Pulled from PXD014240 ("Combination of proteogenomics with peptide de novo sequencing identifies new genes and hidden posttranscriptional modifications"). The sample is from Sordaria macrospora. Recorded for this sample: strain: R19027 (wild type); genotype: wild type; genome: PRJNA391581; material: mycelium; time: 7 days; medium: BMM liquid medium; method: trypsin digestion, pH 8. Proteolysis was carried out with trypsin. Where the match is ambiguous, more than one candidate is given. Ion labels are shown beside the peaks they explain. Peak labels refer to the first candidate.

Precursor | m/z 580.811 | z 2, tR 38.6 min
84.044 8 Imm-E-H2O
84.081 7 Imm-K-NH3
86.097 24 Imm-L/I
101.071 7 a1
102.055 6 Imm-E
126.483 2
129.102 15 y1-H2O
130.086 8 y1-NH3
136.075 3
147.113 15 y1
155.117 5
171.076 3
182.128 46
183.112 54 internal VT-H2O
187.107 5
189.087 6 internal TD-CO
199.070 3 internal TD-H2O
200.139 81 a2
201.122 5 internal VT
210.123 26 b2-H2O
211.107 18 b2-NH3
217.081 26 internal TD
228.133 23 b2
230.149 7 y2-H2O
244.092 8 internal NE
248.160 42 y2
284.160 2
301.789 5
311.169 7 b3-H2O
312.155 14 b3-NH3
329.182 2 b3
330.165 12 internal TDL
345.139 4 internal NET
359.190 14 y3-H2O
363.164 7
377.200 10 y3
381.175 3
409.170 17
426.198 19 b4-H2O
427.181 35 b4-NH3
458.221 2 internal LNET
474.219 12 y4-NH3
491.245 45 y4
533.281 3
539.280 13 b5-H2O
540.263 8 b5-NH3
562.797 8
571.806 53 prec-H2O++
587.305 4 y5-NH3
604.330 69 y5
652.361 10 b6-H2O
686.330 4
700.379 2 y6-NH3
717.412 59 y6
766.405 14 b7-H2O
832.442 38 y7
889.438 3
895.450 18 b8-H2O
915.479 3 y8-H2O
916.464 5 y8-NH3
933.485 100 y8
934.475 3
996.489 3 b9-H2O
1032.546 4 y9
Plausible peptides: {"QVTDLLNETK": "confident, 99%"}
PTMs: none; Taxon: Sordaria macrospora; Precursor neutral mass: 1159.607 Da; Stretches of unproven order: none